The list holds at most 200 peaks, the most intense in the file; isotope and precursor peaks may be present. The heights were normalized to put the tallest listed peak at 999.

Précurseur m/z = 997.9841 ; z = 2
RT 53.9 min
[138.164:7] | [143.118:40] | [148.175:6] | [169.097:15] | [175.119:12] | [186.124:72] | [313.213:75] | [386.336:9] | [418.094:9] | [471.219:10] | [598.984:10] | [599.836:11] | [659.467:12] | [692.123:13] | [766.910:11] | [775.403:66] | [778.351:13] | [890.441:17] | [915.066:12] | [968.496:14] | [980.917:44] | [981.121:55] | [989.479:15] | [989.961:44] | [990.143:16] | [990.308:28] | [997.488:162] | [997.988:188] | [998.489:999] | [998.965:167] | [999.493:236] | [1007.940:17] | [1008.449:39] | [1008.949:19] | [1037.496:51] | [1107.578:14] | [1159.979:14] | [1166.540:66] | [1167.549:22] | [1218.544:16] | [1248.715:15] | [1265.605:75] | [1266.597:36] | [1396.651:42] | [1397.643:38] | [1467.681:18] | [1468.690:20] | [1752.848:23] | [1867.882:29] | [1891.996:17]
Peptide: KN[Deamidated]GVQAMVEFDSVQSAQR
Reliability: moderate
Also possible: KNGVQ[Deamidated]AMVEFDSVQSAQR, very weak
Too few site-determining ions to place the modification firmly.
Species: Homo sapiens
Measured neutral mass: 1993.954 Da
Ions assigned (first sequence): 175.119 (y1), 775.403 (y7), 1037.496 (y9), 1166.540 (y10), 1265.605 (y11), 1396.651 (y12), 1467.681 (y13), 471.219 (b9-NH3^2+), 989.479 (precursor-NH3^2+), 1167.549 (y10 isotope), 1397.643 (y12 isotope), 1468.690 (y13 isotope)

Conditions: Source species: Homo sapiens. Conditions of this sample: strain: U2OS; treatment: hydroxyurea; time: 24 h; extract: His10-SUMO-2 conjugate purification (denaturing). Enzymatic digestion was performed using trypsin. These are HCD spectra.